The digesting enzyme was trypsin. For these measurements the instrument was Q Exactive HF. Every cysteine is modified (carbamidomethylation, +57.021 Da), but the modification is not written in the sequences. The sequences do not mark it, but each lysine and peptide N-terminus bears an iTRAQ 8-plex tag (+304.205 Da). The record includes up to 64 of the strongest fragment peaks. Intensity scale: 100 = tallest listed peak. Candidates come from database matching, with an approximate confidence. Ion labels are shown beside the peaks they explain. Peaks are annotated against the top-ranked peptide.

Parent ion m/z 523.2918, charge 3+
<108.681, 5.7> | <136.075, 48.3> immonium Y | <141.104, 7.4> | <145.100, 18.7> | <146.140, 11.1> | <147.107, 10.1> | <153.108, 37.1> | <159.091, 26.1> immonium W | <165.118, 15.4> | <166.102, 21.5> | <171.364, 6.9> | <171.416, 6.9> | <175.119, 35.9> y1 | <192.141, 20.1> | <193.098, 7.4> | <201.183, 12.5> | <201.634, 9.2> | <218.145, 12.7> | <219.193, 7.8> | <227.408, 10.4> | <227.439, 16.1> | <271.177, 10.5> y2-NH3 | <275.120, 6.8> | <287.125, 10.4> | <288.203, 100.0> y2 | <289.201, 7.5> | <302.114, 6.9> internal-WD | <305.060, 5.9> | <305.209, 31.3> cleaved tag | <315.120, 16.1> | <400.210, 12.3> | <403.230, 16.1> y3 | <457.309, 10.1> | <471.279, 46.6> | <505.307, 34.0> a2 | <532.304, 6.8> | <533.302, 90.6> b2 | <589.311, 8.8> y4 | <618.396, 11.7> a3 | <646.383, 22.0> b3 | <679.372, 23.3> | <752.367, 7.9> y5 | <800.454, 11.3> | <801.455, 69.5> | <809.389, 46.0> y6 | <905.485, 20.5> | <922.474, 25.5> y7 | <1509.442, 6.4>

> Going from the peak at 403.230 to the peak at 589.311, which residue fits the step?
Observed difference: 186.081. Matching residue: tryptophan (W). Residue mass: 186.079.

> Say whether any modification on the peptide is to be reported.
None.

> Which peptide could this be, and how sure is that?
PMILGYWDIR - firm

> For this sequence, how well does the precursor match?
The computed m/z is 523.2918; the error is therefore 0.0 ppm.

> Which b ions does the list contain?
b2 and b3.

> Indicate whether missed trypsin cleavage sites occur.
Missed sites: 0.

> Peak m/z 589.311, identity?
m/z: 589.311 | Ion: y4 | Description: the last 4 residues (WDIR), charge 1+